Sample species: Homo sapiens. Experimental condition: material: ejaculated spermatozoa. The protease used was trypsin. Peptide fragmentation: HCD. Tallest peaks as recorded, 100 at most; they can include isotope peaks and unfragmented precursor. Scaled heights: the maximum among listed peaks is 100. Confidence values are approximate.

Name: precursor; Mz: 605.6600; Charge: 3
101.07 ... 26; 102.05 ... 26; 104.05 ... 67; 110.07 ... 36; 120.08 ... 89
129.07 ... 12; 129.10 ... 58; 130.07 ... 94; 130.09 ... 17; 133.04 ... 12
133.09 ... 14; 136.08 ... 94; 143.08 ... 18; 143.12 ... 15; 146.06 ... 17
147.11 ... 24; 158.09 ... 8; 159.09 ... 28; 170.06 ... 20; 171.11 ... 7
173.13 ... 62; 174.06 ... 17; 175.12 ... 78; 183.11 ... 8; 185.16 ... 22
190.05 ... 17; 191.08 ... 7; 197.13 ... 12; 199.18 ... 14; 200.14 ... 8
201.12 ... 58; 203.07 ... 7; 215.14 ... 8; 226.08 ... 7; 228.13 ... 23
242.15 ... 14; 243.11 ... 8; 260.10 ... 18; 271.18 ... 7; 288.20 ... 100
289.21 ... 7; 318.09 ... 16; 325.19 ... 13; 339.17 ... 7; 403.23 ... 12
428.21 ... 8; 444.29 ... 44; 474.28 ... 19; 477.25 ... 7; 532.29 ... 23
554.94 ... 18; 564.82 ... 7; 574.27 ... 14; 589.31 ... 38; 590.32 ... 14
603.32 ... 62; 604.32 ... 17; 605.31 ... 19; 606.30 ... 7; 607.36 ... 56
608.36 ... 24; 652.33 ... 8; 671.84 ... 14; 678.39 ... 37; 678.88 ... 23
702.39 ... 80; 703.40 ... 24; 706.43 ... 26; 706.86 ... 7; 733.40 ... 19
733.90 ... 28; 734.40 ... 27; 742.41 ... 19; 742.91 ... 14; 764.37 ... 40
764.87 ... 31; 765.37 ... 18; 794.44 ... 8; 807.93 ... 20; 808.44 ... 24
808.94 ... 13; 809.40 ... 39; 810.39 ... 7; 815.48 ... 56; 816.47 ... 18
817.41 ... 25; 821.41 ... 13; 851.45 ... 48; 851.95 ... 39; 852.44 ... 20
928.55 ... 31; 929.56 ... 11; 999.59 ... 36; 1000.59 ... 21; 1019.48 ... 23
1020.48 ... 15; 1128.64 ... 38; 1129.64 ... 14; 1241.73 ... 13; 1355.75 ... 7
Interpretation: ISMQNLEALLVANRDK (90%)
Mods: none
Share of listed intensity explained: 41%
Bonds covered: 13 of 15
Protein match: Testis-specific gene 10 protein (TSGA10, Q9BZW7)
Position in protein: 562-577
Organism: Homo sapiens
Neutral mass: 1813.958 Da
Order not shown by the fragments: N13-D15
Peaks accounted for:
- 147.11: y1
- 532.29: y4
- 603.32: y5
- 702.39: y6
- 815.48: y7
- 928.55: y8
- 999.59: y9
- 1128.64: y10
- 564.82: y10^2+
- 1241.73: y11
- 1355.75: y12
- 678.39: y12^2+
- 742.41: y13^2+
- 807.93: y14^2+
- 851.45: y15^2+
- 201.12: b2
- 574.27: b5
- 129.10: y1-H2O
- 130.09: y1-NH3
- 733.40: y13-H2O^2+
- 733.90: y13-NH3^2+
- 183.11: b2-H2O
- 173.13: a2
- 428.21: int(NLEA)
- 101.07: imm(Q)
- 102.05: imm(E)
- 104.05: imm(M)
- 604.32: y5 M+1
- 678.88: y12^2+ M+1
- 734.40: y13-NH3^2+ M+1
- 742.91: y13^2+ M+1
- 851.95: y15^2+ M+1
- 852.44: y15^2+ M+2
- 929.56: y8 M+1
- 1129.64: y10 M+1